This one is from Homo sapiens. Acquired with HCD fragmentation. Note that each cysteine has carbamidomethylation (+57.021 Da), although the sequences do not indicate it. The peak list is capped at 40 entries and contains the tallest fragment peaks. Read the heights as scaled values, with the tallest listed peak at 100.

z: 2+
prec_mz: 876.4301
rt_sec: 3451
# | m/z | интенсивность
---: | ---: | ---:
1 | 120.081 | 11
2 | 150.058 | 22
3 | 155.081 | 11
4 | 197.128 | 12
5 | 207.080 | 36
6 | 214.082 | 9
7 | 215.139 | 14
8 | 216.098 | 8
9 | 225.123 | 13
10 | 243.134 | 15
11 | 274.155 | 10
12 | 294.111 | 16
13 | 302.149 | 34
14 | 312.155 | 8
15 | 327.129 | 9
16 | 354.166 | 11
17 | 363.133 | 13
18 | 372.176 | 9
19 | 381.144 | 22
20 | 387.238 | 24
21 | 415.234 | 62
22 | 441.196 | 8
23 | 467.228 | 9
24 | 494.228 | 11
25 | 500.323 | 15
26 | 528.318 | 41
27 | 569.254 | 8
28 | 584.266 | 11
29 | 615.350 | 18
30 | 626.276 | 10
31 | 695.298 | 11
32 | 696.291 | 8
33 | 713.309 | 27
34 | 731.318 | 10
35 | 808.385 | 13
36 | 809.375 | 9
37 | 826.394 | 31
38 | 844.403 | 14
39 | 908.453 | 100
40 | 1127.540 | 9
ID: EIESQGSIPGFLISSGM
Conf.: 99%
Mods: none | Elemental formula: C76H122N18O27S | Precursor error: +0.5 ppm | Matched intensity: 80% | From protein: Transcription initiation factor TFIID subunit 7-like (TAF7L, Q5H9L4) | Protein positions: 290-306 | Order taken from the database: E1-I2, S4-S7, P9-L12
Ions assigned: 908.453 (y(9)), 415.234 (int. IPGF), 528.318 (int. PGFLI), 207.080 (y(2)), 302.149 (int. PGF), 826.394 (b(8)-H2O), 713.309 (b(7)-H2O), 150.058 (y(1)), 381.144 (y(4)), 615.350 (int. PGFLIS), 294.111 (y(3)), 243.134 (b(2)), 215.139 (a(2)), 844.403 (b(8)), 363.133 (y(4)-H2O), 225.123 (b(2)-H2O), 155.081 (int. PG), 494.228 (y(5)), 354.166 (b(3)-H2O), 120.081 (imm F), 731.318 (b(7)), 626.276 (b(6)-H2O), 1127.540 (b(11)-H2O), 372.176 (b(3)), 569.254 (b(5)-H2O), 441.196 (b(4)-H2O), 216.098 (int. SQ)